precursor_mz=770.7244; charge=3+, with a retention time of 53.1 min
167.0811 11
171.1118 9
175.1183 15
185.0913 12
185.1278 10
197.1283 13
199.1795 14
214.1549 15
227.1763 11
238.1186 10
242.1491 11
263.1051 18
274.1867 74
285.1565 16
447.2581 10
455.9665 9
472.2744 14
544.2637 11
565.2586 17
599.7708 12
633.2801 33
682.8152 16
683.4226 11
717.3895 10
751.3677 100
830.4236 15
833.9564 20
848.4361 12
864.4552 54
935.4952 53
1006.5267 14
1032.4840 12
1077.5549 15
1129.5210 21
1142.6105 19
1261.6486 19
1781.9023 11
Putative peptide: QIAQYLMNSPSAAALSQFDVR
Probability correct: 99%
PTMs: none
Elemental formula: C101H160N28O32S
Error: +1.7 ppm
Backbone bonds with an ion: 11 of 20
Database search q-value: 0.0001
Protein match: Carbamoylphosphate synthetase (TGGT1_215260, S7UPU1)
Protein positions: 1007-1027
Measured neutral mass: 2309.151 Da
Order not shown by the fragments: Q1-I2, A3-L6, N8-S9, P10-S11, S16-D19
Peak labels:
| m/z | ion |
|---|---|
| 167.0811 | int(SP-H2O) |
| 175.1183 | y1 |
| 185.0913 | int(SP) |
| 185.1278 | int(IA) |
| 214.1549 | a2 |
| 242.1491 | b2 |
| 274.1867 | y2 |
| 717.3895 | b6 |
| 751.3677 | y6 |
| 830.4236 | b7-H2O |
| 848.4361 | b7 |
| 864.4552 | y7 |
| 935.4952 | y8 |
| 1006.5267 | y9 |
| 1032.4840 | b9-NH3 |
| 1077.5549 | y10 |
| 1129.5210 | b10-NH3 |
| 1261.6486 | y12 |

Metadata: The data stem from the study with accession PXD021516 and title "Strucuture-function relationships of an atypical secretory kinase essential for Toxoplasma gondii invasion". The sample was prepared from Toxoplasma gondii GT1. The digest was prepared with trypsin. The mass spectrometer was Q Exactive Plus.